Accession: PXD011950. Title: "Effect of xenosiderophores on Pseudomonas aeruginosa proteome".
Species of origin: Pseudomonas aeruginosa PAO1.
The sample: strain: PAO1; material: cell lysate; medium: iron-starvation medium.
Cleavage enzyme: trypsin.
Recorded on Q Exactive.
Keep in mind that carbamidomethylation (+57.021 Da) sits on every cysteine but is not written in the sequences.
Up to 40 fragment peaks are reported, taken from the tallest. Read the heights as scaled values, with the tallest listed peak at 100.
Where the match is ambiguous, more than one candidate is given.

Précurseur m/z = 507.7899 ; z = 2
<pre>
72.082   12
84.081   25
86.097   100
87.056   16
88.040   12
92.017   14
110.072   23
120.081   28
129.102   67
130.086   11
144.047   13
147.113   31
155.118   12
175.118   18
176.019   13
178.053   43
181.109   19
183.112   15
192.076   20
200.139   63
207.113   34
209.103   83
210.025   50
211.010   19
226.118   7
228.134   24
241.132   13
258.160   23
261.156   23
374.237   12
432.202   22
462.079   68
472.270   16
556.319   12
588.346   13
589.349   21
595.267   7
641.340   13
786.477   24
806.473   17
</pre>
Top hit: AHFTAILNK [0.99]
Modified residues: none
Molecular formula: C47H75N13O12
Calculated monoisotopic mass: 1013.5658 Da
Precursor mass error: -0.6 ppm
Matched intensity: 46%
Bonds covered: 5 of 8
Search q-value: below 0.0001
Organism: Pseudomonas aeruginosa
Measured neutral mass: 1013.565 Da
Order taken from the database: F3-I6
Peak identities: 84.081 immonium K-17; 86.097 immonium L/I; 87.056 immonium N; 110.072 immonium H; 120.081 immonium F; 129.102 y1-18; 130.086 y1-17; 147.113 y1; 181.109 a2; 209.103 b2; 261.156 y2; 374.237 y3; 472.270 y8(2+); 641.340 b6; 806.473 y7